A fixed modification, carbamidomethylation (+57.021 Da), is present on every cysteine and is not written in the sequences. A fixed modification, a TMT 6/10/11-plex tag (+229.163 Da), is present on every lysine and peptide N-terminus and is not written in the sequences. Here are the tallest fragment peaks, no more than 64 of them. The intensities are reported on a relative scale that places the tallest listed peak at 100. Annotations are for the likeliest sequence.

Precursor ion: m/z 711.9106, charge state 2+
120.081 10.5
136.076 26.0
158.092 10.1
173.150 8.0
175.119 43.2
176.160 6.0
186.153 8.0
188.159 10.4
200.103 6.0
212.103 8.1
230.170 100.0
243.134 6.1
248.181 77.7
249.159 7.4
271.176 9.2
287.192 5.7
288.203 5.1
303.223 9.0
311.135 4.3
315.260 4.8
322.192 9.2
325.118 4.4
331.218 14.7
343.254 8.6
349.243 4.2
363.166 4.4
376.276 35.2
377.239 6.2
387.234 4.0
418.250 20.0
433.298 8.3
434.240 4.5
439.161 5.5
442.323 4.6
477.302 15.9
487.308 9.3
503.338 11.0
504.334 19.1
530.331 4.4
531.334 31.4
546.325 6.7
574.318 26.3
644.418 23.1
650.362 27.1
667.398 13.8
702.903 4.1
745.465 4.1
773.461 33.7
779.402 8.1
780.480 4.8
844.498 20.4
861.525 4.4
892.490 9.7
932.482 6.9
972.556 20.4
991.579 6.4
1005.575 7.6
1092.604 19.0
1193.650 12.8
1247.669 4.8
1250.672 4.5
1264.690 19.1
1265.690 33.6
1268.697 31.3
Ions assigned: 175.119 [y1]; 288.203 [y2]; 650.362 [y5]; 779.402 [y6]; 892.490 [y7]; 1005.575 [y8]; 1092.604 [y9]; 331.218 [b1]; 418.250 [b2]; 531.334 [b3]; 644.418 [b4]; 773.461 [b5]; 844.498 [b6]; 972.556 [b7]; 158.092 [y1-NH3]; 271.176 [y2-NH3]; 434.240 [y3-NH3]; 303.223 [a1]; 503.338 [a3]; 745.465 [a5]; 702.903 [p-H2O²⁺]; 363.166 [int(AQY)]; 136.076 [immonium Y]; 230.170 [intact tag]
Best match: TSIIEAQYLR
Probability: 99%
Explained intensity: 49%; Bonds covered: 9 of 9; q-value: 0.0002; Organism: Homo sapiens; Neutral mass: 1421.807 Da; Order not shown by the fragments: none

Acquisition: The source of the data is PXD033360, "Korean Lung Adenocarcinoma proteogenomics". The sample originates from Homo sapiens. Sample conditions: material: lung tissue; clinical group: never-smoker lung adenocarcinoma without EGFR or ALK alteration; extract: tryptic peptides, high-pH reversed-phase fraction, global proteome; fraction: 1. Digestion was done with trypsin. The peptide ions were fragmented by HCD; the mass spectrometer was Q Exactive.